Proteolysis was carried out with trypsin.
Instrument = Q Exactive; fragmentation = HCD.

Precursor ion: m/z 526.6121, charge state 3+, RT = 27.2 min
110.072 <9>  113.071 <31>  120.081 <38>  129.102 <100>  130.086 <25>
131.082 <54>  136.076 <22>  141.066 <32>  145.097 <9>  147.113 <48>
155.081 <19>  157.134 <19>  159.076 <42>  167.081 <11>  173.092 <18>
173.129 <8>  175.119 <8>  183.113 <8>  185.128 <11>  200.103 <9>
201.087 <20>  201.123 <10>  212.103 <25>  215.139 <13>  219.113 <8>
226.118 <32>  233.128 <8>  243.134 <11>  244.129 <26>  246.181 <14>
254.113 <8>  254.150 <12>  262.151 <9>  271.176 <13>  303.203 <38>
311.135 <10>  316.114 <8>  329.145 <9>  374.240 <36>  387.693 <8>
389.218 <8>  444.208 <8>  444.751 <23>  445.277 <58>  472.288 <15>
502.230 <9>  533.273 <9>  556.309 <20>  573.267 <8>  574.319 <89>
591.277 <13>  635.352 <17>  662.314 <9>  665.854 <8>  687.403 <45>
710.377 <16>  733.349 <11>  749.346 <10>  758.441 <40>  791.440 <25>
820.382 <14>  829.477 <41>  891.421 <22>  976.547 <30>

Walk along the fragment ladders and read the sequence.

Precursor m/z = 526.6121, charge = 3+, neutral mass = 1576.814 Da.

The y ladder begins at 19.018 (water plus a proton) and is read from the C-terminus:
y1 147.113: +128.095 = K
y2 246.181: +99.068 = V
y3 303.203: +57.022 = G
y4 374.240: +71.037 = A
y5 445.277: +71.037 = A
y6 574.319: +129.042 = E
y7 687.403: +113.084 = L/I
y8 758.441: +71.038 = A
y9 829.477: +71.036 = A
y10 976.547: +147.070 = F
End of the y ladder to MH+: 601.27 = a gap, not read here

b ladder as read from the N-terminus, with a proton (1.007) as the base:
b2 159.076: +158.069 = possibly A + S, or G + T (order not shown)
b? 749.346: +590.270 = a gap, not read here
b? 820.382: +71.036 = A
b? 891.421: +71.039 = A

From b 159.076, y 976.547 and the neutral mass: 443.21 = a gap, not read here

Result: [158.069][443.21]FAALEAAGVK, incomplete where a mass is shown. Each L may be isoleucine.

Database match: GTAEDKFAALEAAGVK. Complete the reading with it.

158.069 = GT (calculated 158.069)
443.21 = AEDK (calculated 443.202)
Peptide mass: 1576.810 Da (calculated).

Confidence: confident
Fragment annotation: 120.081 Imm-F; 129.102 y1-H2O; 130.086 y1-NH3; 131.082 a2; 141.066 b2-H2O; 145.097 int. TA-CO; 147.113 y1; 155.081 int. TA-H2O; 157.134 int. AL-CO; 159.076 b2; 173.092 int. TA; 185.128 int. AL; 200.103 int. AAG; 201.087 int. AE; 212.103 b3-H2O; 215.139 int. LE-CO; 219.113 int. FA; 243.134 int. LE; 244.129 int. DK; 246.181 y2; 303.203 y3; 316.114 int. AED; 329.145 int. EAAG; 374.240 y4; 444.208 int. AEDK; 445.277 y5; 556.309 y6-H2O; 574.319 y6; 665.854 y13-H2O^2+; 687.403 y7; 710.377 y14^2+; 749.346 b7; 758.441 y8; 820.382 b8; 829.477 y9; 891.421 b9; 976.547 y10